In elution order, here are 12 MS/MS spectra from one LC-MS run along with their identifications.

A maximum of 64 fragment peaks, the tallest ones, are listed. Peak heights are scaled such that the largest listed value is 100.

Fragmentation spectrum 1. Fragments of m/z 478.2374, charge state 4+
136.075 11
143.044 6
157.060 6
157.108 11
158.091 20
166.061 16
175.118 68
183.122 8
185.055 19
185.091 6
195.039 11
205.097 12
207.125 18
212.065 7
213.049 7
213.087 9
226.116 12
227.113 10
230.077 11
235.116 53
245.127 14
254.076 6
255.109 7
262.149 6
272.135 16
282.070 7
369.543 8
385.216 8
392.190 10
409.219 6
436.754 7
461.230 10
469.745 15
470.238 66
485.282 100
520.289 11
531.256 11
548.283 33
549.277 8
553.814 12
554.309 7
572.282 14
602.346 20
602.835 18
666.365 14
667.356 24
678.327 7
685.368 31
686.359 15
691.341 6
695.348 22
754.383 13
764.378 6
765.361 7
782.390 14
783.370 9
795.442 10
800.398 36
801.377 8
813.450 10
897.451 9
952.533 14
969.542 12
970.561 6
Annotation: 175.118 y1 +R, 436.754 y7 2+, 485.282 y8 2+ +P, 553.814 y9 2+ +H, 369.543 y9 3+, 666.365 y12 2+ +GAP, 230.077 b2 +DN, 157.108 y1-H2O, 158.091 y1-NH3, 952.533 y8-NH3, 212.065 b2-H2O, 213.049 b2-NH3, 226.116 internal GAP
Top hit: DNSDFGAPHPQVQSVRR
Confidence in the match: probable
Calculated mass: 1908.9191 Da
Bonds covered: 6 of 16
Taxon: Mus musculus
Residues whose order the peaks leave open: D1-N2, S3-F5, G6-P8, Q11-R16

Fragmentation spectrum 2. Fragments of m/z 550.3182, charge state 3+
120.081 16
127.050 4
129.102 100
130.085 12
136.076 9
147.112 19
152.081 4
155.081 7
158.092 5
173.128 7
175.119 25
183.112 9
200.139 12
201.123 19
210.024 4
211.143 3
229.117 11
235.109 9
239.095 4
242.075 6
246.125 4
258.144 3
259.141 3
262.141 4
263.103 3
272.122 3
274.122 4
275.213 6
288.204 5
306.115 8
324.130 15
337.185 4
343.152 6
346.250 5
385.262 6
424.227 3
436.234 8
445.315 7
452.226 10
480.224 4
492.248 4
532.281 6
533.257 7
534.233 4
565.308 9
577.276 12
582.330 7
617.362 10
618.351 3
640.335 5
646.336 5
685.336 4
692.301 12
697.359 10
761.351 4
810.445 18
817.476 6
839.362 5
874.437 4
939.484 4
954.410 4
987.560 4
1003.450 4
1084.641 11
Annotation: 147.112 y1 +K, 275.213 y2 +K, 346.250 y3 +A, 445.315 y4 +V, 617.362 y6 +GD, 817.476 y8 +SI, 1084.641 y11 +PGL, 565.308 b5, 129.102 y1-H2O, 130.085 y1-NH3
Top hit: IKGEHPGLSIGDVAKK
Confidence in the match: probable
Calculated mass: 1647.9308 Da
Bonds covered: 7 of 15
Taxon: Mus musculus
Residues whose order the peaks leave open: I1-H5, P6-L8, S9-I10, G11-D12

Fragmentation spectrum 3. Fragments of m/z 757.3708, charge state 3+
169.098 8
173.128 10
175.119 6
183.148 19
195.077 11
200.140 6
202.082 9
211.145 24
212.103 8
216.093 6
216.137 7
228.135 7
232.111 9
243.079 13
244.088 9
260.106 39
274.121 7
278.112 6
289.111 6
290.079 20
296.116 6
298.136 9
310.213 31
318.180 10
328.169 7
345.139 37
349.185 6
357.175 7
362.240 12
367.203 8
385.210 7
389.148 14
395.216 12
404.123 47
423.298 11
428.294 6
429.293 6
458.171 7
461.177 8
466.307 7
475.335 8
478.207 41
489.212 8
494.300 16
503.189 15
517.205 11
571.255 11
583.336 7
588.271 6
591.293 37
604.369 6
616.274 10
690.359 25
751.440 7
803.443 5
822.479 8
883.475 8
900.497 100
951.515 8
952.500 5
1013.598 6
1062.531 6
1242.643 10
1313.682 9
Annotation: 362.240 y3 +SKK, 604.369 y5 +EI, 751.440 y6 +F, 822.479 y7 +A, 951.515 y8 +E, 1242.643 y10 +YQ, 1313.682 y11 +A, 195.077 b2-H2O
Top hit: (-17.03)-QTTVSNSQQAYQEAFEISKK
Confidence in the match: probable
Calculated mass: 2269.0863 Da
Bonds covered: 7 of 19
Taxon: Mus musculus
Residues whose order the peaks leave open: Q1-Q9, Y11-Q12, E16-I17, S18-K20

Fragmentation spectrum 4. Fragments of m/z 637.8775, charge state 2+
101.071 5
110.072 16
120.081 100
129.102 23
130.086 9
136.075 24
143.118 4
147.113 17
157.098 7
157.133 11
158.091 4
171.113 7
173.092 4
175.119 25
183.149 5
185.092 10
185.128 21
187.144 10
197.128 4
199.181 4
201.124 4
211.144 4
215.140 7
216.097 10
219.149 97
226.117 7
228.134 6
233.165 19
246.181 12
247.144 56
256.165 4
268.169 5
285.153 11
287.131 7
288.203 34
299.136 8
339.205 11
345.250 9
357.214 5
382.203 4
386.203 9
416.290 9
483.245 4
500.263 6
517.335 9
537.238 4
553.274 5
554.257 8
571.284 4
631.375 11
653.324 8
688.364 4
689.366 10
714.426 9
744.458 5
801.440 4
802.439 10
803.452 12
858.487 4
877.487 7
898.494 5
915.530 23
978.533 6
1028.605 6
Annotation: 147.113 y1 +K, 246.181 y2 +V, 345.250 y3 +V, 416.290 y4 +A, 517.335 y5 +T, 631.375 y6 +N, 744.458 y7 +L, 915.530 y9 +GN, 1028.605 y10 +I, 247.144 b2 +VF, 129.102 y1-H2O, 130.086 y1-NH3, 898.494 y9-NH3, 219.149 a2, 143.118 internal IG-CO, 171.113 internal IG, 173.092 internal TA, 216.097 internal NT, 228.134 internal NL, 285.153 internal IGN, 386.203 internal NTAV, 120.081 imm. F
Top hit: VFIGNLNTAVVK
Confidence in the match: secure
Calculated mass: 1273.7394 Da
Bonds covered: 9 of 11
Taxon: Mus musculus
Residues whose order the peaks leave open: V1-F2, G4-N5

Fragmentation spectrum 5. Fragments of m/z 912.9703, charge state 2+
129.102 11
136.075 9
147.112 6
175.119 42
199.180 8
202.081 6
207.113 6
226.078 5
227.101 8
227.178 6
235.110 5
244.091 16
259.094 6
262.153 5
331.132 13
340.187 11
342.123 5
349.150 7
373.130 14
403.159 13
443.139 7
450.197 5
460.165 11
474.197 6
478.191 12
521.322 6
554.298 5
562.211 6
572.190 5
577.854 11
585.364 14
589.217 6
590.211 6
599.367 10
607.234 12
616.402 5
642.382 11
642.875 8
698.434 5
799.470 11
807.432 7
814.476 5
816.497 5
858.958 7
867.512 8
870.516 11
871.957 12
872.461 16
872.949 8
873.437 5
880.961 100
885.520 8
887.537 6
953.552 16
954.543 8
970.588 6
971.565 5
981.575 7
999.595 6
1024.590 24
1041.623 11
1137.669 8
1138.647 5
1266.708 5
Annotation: 175.119 y1 +R, 816.497 y7, 887.537 y8 +A, 235.110 b2 +FS, 349.150 b3 +N, 478.191 b4 +E, 607.234 b5 +E, 599.367 y5-NH3, 698.434 y6-NH3, 799.470 y7-NH3, 870.516 y8-NH3, 589.217 b5-H2O, 590.211 b5-NH3, 207.113 a2, 450.197 a4, 880.961 precursor-CH4SO 2+, 460.165 internal SNEE
Top hit: FSNEEIAM(+15.99)ATVTALRR
Confidence in the match: probable
Calculated mass: 1823.9200 Da
Bonds covered: 7 of 15
Residues whose order the peaks leave open: F1-S2, I6-M8, T10-R15

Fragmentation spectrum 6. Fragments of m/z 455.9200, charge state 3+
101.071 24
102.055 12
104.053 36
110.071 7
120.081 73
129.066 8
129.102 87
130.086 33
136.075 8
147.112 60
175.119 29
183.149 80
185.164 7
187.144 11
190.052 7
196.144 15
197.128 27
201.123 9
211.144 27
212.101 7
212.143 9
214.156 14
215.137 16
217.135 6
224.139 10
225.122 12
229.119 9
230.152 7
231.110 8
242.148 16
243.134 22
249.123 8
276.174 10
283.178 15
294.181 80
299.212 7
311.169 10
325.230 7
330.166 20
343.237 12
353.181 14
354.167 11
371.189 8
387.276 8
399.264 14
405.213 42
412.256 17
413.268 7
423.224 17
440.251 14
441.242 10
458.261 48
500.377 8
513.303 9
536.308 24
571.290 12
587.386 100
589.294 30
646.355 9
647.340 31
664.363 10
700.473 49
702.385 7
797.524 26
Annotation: 147.112 y1 +K, 294.181 y2 +F, 423.224 y3 +E, 536.308 y4 +I, 664.363 y5 +Q, 230.152 b2 +KT, 343.237 b3 +I, 458.261 b4 +D, 589.294 b5 +M, 702.385 b6 +L, 129.102 y1-H2O, 130.086 y1-NH3, 405.213 y3-H2O, 646.355 y5-H2O, 647.340 y5-NH3, 212.143 b2-H2O, 440.251 b4-H2O, 571.290 b5-H2O, 187.144 internal TI-CO, 197.128 internal TI-H2O, 201.123 internal ID-CO, 214.156 internal LQ-CO, 215.137 internal TI, 225.122 internal IE-H2O, 229.119 internal ID, 242.148 internal LQ, 243.134 internal IE, 330.166 internal TID, 101.071 imm. Q, 102.055 imm. E, 104.053 imm. M, 120.081 imm. F
Top hit: KTIDMLQIEFK
Confidence in the match: secure
Calculated mass: 1364.7374 Da
Bonds covered: 9 of 10
Taxon: Mus musculus
Residues whose order the peaks leave open: K1-T2

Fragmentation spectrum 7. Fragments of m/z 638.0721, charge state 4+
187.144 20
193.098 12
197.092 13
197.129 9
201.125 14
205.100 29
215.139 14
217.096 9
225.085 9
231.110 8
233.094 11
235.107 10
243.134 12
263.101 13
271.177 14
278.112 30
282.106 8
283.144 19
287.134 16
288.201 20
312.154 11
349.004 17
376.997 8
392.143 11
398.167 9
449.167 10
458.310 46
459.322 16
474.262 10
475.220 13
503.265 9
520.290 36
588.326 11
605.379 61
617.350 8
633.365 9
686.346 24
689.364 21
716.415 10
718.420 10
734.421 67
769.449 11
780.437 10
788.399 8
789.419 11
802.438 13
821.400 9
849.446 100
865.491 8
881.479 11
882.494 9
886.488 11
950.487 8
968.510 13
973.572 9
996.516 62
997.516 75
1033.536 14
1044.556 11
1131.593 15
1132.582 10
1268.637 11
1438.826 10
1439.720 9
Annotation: 520.290 y4, 633.365 y5 +L, 780.437 y6 +F, 881.479 y7 +T, 1044.556 y8 +Y, 1131.593 y9 +S, 1268.637 y10 +H, 788.399 y13 2+ +HGL, 233.094 b2 +TM, 503.265 y4-NH3, 950.487 y17-H2O 2+, 205.100 a2
Top hit: TMSAQIEGGVHGLHSYTFLPFTR
Confidence in the match: probable
Calculated mass: 2548.2533 Da
Bonds covered: 9 of 22
Taxon: Mus musculus
Residues whose order the peaks leave open: T1-M2, S3-V10, H11-L13, P20-R23

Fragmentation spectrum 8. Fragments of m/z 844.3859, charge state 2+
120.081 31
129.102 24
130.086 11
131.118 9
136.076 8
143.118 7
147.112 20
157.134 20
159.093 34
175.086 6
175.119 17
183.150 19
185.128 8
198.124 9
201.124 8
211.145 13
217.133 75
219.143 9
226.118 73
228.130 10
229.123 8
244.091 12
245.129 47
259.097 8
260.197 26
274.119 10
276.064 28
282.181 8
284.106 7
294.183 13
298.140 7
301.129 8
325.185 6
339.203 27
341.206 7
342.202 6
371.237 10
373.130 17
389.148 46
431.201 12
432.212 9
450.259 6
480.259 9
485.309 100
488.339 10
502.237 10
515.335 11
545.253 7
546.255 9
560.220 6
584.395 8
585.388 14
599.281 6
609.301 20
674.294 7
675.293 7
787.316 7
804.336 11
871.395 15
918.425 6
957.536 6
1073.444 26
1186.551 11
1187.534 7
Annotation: 175.119 y1 +R, 480.259 y4 +FSA, 609.301 y5 +E, 871.395 y7 +FD, 1073.444 y9 +SD, 1186.551 y10 +L, 274.119 b2 +IC(+57.02), 389.148 b3 +D, 502.237 b4 +L, 120.081 imm. F
Top hit: IC(+57.02)DLLSDFDEFSAR
Confidence in the match: secure
Calculated mass: 1686.7559 Da
Bonds covered: 8 of 13
Taxon: Mus musculus
Residues whose order the peaks leave open: I1-C2, S6-D7, F8-D9, F11-A13

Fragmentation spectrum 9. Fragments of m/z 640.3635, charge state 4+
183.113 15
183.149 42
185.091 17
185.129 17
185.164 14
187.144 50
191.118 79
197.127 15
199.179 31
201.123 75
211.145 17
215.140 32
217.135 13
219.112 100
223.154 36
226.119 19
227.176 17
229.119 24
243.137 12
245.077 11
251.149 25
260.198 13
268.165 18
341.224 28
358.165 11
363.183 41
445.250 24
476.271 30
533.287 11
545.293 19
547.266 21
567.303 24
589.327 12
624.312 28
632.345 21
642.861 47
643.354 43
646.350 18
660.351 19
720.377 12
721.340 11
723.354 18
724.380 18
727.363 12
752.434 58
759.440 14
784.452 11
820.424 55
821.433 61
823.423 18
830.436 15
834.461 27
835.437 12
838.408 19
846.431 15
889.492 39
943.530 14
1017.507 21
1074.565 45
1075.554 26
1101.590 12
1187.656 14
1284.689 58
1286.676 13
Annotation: 752.434 y6, 889.492 y7 +H, 445.250 y7 2+, 1074.565 y9 +GQ, 1187.656 y10 +I, 642.861 y11 2+ +P, 784.452 y14 2+ +LGL, 219.112 b2 +FA, 191.118 a2, 268.165 internal GLP, 533.287 internal PIGQH, 547.266 internal PSPQH, 660.351 internal PSPQHI
Top hit: FALPSPQHILGLPIGQHIYLSTR
Confidence in the match: probable
Calculated mass: 2557.4169 Da
Bonds covered: 7 of 22
Taxon: Mus musculus
Residues whose order the peaks leave open: F1-A2, L3-I9, L10-L12, G15-Q16, I18-R23

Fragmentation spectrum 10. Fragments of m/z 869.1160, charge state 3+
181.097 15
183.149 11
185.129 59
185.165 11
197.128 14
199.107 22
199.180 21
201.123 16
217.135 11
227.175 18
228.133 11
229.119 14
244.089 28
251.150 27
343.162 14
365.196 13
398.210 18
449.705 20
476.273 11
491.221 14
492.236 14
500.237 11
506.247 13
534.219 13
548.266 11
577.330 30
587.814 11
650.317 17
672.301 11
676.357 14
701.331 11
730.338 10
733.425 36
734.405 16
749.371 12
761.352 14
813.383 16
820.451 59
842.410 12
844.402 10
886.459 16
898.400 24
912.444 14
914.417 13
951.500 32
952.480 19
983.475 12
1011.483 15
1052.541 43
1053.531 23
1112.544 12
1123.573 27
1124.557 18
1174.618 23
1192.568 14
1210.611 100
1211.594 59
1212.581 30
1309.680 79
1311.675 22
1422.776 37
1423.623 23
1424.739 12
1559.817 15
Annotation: 577.330 y5, 733.425 y7 +GV, 820.451 y8 +S, 951.500 y9 +M, 1052.541 y10 +T, 1123.573 y11 +A, 1210.611 y12 +S, 1309.680 y13 +V, 1422.776 y14 +L, 1559.817 y15 +H, 185.129 b2 +LA, 343.162 internal DLN, 365.196 internal LNH, 534.219 internal PTYGD
Top hit: LATPTYGDLNHLVSATMSGVTTSLR
Confidence in the match: probable
Calculated mass: 2604.3218 Da
Bonds covered: 11 of 24
Taxon: Mus musculus
Residues whose order the peaks leave open: L1-A2, T3-N10, G19-V20, T21-R25

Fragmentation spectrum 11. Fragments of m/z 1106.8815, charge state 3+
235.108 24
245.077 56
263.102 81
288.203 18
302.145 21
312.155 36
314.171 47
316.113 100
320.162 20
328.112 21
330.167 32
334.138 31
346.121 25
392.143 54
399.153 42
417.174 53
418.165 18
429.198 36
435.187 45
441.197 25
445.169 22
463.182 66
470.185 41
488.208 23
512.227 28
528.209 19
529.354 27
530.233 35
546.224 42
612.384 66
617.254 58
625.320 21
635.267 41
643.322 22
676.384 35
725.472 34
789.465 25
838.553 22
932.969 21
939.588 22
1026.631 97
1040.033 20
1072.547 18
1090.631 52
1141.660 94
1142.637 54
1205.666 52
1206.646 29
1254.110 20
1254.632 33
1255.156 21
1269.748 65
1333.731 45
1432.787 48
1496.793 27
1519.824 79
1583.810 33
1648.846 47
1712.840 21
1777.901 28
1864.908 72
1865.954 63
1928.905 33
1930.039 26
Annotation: 288.203 y2 +LR, 529.354 y4 +QL, 676.384 y5 +M(+15.99), 789.465 y6 +I, 1090.631 y9 +STL, 1205.666 y10 +D, 1333.731 y11 +K, 1496.793 y12 +Y, 320.162 b3 +TAF, 435.187 b4 +D, 635.267 b6 +EA, 612.384 y5-CH4SO, 725.472 y6-CH4SO, 838.553 y7-CH4SO, 1026.631 y9-CH4SO, 1141.660 y10-CH4SO, 1269.748 y11-CH4SO, 302.145 b3-H2O, 417.174 b4-H2O, 546.224 b5-H2O, 617.254 b6-H2O, 312.155 internal LDT-H2O, 314.171 internal EAI, 316.113 internal DEA, 330.167 internal LDT, 334.138 internal AFD, 392.143 internal FDE, 429.198 internal DEAI, 463.182 internal AFDE
Top hit: TAFDEAIAELDTLSEESYKDSTLIM(+15.99)QLLR
Confidence in the match: probable
Calculated mass: 3317.6225 Da
Bonds covered: 11 of 28
Taxon: Mus musculus
Residues whose order the peaks leave open: T1-F3, E5-A6, I7-S17, S21-L23, Q26-L27, L28-R29

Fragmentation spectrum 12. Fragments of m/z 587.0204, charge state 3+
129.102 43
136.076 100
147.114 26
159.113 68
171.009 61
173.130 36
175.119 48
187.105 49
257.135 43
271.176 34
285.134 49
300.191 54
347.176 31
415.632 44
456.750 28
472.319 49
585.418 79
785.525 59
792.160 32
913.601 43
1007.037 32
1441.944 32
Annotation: 175.119 y1 +R, 472.319 y4 +AII, 585.418 y5 +L, 785.525 y7 +SI, 913.601 y8 +Q, 187.105 b2 +SV, 300.191 b3 +I, 271.176 y2-NH3, 159.113 a2, 136.076 imm. Y
Top hit: SVIYGNVLQSILAIIR
Confidence in the match: probable
Calculated mass: 1758.0404 Da
Bonds covered: 7 of 15
Taxon: Mus musculus
Residues whose order the peaks leave open: S1-V2, Y4-L8, S10-I11, A13-I15

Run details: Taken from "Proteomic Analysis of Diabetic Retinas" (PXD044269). This sample is of Mus musculus origin. The study asks how diabetes changes the retinal proteome and O-glycoproteome in mice. Retinas from streptozotocin-induced diabetic and vehicle-treated control mice were taken 12 weeks after injection and analysed by global GeLC-MS/MS proteomics, with a separate O-glycan enriched workflow. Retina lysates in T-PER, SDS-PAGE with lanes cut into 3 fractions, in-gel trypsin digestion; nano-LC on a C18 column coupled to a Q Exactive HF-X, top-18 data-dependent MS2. Protease for the digest: trypsin. Fragmentation was done with HCD.